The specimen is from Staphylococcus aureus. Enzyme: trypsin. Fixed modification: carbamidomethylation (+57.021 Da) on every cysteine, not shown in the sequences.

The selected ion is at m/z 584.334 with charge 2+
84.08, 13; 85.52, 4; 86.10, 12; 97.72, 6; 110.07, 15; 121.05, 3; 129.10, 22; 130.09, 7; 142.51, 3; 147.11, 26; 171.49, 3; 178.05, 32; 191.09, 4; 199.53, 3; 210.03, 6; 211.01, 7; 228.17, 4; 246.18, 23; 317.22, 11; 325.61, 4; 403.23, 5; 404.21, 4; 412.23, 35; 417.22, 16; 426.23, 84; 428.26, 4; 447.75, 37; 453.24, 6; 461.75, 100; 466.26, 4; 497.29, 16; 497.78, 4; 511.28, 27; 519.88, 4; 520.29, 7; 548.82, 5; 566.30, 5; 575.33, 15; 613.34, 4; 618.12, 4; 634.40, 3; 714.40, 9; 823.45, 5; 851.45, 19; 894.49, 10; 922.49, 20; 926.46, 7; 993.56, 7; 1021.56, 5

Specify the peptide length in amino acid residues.
The peptide is 11 residues long.

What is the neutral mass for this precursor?
1166.653 Da, calculated as (m/z − 1.00728) × 2.

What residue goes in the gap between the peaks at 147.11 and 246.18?
Spacing 99.07 -> valine (V), residue mass 99.07.

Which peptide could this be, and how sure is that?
{"ASLRQGTHAVK": "99%"}

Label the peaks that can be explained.
b9(2+) at 461.75 | b8(2+) at 426.23 | b10(2+) at 511.28 | y1 at 147.11 | y2 at 246.18 | y1-18 at 129.10 | b9 at 922.49 | b8 at 851.45 | b8-18(2+) at 417.22 | immonium H at 110.07 | precursor-18(2+) at 575.33 | immonium K-17 at 84.08 | immonium L/I at 86.10 | y3 at 317.22 | a9 at 894.49 | b7 at 714.40 | a10 at 993.56 | y1-17 at 130.09 | b10 at 1021.56 | y10(2+) at 548.82 | a8 at 823.45 | y2-18 at 228.17 | b4 at 428.26 | b6 at 613.34

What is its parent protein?
Large ribosomal subunit protein uL4 (rplD, P61058), residues 42 to 52.

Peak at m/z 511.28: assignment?
Peak at m/z 511.28, assigned b10(2+): the first 10 residues (ASLRQGTHAV), charge 2+.